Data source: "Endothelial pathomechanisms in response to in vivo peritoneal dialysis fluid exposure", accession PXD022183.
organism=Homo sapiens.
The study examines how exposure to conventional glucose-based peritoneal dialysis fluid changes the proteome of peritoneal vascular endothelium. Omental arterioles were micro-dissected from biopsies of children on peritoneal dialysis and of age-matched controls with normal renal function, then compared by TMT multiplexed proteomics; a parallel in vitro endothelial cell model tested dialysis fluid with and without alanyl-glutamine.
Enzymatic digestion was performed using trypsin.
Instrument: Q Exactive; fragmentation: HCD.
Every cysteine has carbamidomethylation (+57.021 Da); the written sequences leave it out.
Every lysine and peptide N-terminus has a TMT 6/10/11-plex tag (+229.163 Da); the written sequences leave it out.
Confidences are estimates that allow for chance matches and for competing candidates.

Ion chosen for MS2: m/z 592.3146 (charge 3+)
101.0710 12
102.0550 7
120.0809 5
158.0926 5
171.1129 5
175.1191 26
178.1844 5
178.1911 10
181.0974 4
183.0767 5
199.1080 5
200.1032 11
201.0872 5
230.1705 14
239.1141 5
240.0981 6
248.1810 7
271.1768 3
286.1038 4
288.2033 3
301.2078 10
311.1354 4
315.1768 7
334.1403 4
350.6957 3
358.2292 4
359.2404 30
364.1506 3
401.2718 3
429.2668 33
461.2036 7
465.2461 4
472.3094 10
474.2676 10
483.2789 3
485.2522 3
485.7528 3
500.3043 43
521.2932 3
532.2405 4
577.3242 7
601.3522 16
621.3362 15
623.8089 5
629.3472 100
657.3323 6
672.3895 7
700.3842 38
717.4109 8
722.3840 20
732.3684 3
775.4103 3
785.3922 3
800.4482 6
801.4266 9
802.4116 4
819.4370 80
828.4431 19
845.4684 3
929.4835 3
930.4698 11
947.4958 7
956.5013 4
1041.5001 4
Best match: AQAEAQQPTFDALR - secure, 99%
PTMs: only the fixed ones; Intensity explained: 85%; Cleavages seen: 13 of 13; Protein: Plectin (PLEC, Q15149); Protein positions: 1274-1287; Organism: Homo sapiens; Precursor neutral mass: 1773.922 Da; Order not fixed by the main ion series: none
Fragment ions: 175.1191 [y1], 288.2033 [y2], 359.2404 [y3], 474.2676 [y4], 621.3362 [y5], 722.3840 [y6], 819.4370 [y7], 947.4958 [y8], 301.2078 [b1], 429.2668 [b2], 500.3043 [b3], 629.3472 [b4], 700.3842 [b5], 828.4431 [b6], 956.5013 [b7], 158.0926 [y1-NH3], 271.1768 [y2-NH3], 801.4266 [y7-H2O], 802.4116 [y7-NH3], 929.4835 [y8-H2O], 930.4698 [y8-NH3], 465.2461 [y8-H2O 2+], 483.2789 [b3-NH3], 401.2718 [a2], 472.3094 [a3], 601.3522 [a4], 672.3895 [a5], 800.4482 [a6], 171.1129 [internal PT-CO], 181.0974 [internal PT-H2O], 183.0767 [internal AE-H2O], 199.1080 [internal PT], 200.1032 [internal QA], 201.0872 [internal AE], 334.1403 [internal FDA], 364.1506 [internal TFD], 461.2036 [internal PTFD], 532.2405 [internal PTFDA], 101.0710 [imm Q], 102.0550 [imm E], 120.0809 [imm F], 230.1705 [tag ion]